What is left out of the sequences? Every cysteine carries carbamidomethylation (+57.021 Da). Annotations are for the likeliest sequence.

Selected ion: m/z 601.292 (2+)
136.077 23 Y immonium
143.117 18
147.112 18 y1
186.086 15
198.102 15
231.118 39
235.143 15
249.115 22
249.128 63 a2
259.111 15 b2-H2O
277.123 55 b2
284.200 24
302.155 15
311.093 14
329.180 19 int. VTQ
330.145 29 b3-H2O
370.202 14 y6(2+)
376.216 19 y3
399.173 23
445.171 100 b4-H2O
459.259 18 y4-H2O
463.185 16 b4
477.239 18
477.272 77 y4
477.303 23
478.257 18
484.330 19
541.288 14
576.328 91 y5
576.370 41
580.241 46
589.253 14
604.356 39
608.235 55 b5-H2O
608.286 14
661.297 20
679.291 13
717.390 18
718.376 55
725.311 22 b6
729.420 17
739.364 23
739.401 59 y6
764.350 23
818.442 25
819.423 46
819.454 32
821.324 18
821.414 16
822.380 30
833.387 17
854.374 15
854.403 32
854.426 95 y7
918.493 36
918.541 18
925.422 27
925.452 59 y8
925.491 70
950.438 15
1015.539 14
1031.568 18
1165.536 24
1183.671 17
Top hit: EFADYVTQTK, 99%
Chemical formula: C54H80N12O19; Explained intensity: 44%; From protein: Ferritin-like protein (X801_05009, A0A1S8WX80); Location: 144-153; Order not fixed by the main ion series: E1-F2, Q8-T9

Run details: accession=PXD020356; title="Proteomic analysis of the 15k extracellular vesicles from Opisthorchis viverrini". The sample material stems from Opisthorchis viverrini. Recorded for this sample: material: extracellular vesicles pelleting at 15,000 g (microvesicles); extract: EV cargo (luminal) proteins. Proteins were cut into peptides with trypsin. Instrument: TripleTOF 6600.